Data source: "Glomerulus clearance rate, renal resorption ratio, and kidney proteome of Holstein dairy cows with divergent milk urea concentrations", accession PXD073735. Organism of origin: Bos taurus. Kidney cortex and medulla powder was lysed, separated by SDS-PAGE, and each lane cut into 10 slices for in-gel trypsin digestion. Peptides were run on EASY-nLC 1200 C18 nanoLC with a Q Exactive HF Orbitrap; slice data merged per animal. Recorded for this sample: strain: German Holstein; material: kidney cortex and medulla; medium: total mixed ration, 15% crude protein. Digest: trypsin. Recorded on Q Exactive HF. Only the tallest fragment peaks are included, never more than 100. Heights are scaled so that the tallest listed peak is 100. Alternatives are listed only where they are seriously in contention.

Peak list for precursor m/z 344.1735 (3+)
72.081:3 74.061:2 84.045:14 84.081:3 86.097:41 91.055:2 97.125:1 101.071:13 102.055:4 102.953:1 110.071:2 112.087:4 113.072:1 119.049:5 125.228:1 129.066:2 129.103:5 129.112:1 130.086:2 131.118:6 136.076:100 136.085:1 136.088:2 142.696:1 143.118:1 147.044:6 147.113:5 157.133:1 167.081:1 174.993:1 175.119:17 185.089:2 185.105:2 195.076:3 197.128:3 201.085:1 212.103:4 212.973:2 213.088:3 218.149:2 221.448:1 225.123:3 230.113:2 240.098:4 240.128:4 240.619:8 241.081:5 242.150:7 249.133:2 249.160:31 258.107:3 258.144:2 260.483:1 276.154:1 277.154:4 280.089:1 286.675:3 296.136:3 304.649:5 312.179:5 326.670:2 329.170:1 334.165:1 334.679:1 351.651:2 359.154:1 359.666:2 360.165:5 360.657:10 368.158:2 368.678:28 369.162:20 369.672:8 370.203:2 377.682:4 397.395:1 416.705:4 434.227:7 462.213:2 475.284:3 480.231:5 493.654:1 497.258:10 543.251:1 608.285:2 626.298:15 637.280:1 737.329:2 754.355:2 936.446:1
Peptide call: YLQEQGHR
Confidence: high, 99%
Chemical formula: C44H67N15O14 | Theoretical neutral mass: 1029.4992 Da | Mass error: -0.5 ppm | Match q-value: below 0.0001 | Protein match: Complement component C8 gamma chain (C8G, A0A3Q1MRQ2) | Protein's organism: Bos taurus
Fragment matches:
mz,ion
84.045,imm(E-18)
86.097,imm(L/I)
101.071,imm(Q)
102.055,imm(E)
110.071,imm(H)
112.087,imm(R-17)
136.076,imm(Y)
175.119,y1
185.105,y3^2+
230.113,internal QE-28
240.098,internal QE-18
240.619,y4-17^2+
242.150,internal LQ
249.133,y4^2+
249.160,a2
258.107,internal QE
277.154,b2
304.649,y5-18^2+
312.179,y2
368.678,y6-18^2+
377.682,y6^2+
434.227,y7^2+
480.231,y4-17
497.258,y4
608.285,y5-18
626.298,y5
737.329,y6-17
754.355,y6